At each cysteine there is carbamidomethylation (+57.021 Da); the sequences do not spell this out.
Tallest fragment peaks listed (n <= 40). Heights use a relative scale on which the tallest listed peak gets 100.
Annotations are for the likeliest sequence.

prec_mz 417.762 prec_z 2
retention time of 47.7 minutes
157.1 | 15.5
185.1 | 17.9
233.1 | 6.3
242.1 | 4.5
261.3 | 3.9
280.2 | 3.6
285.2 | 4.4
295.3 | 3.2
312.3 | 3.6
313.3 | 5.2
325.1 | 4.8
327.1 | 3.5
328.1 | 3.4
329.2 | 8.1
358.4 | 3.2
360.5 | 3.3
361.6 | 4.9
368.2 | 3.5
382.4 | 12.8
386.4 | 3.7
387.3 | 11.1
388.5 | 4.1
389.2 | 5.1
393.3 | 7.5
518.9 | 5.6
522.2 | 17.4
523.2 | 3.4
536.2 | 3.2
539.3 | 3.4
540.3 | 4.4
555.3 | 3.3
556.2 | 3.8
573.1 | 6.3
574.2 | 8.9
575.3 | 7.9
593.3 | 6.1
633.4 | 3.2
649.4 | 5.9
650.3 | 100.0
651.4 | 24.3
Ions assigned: 157.1 (a2), 185.1 (b2), 242.1 (b3), 280.2 (y2), 313.3 (b4), 382.4 (y7²⁺), 393.3 (y3), 522.2 (y4), 523.2 (y4+i), 555.3 (b6), 593.3 (y5), 633.4 (y6-NH3), 650.3 (y6), 651.4 (y6+i)
Match: ALGAEIVR[Label:13C(6)] (confident)
Chemical formula: C30[13C]6H65N11O11
Theoretical neutral mass: 833.5066 Da
Bond coverage: 6 of 7
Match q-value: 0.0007
Measured neutral mass: 833.509 Da
Order not fixed by the main ion series: V7-R8

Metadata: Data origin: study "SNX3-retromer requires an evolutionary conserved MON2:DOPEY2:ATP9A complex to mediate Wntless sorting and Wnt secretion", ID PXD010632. The analysed material came from Homo sapiens. The sample: strain: RPE-1; material: cell lysate; extract: GFP nanotrap immunoprecipitation; silac channels: GFP (light), GFP-SNX3 (medium), GFP-SNX12 (heavy). For digestion, trypsin was used. Which instrument and fragmentation? LTQ Orbitrap Velos and CID. Fragment m/z values are accurate only to about 0.5.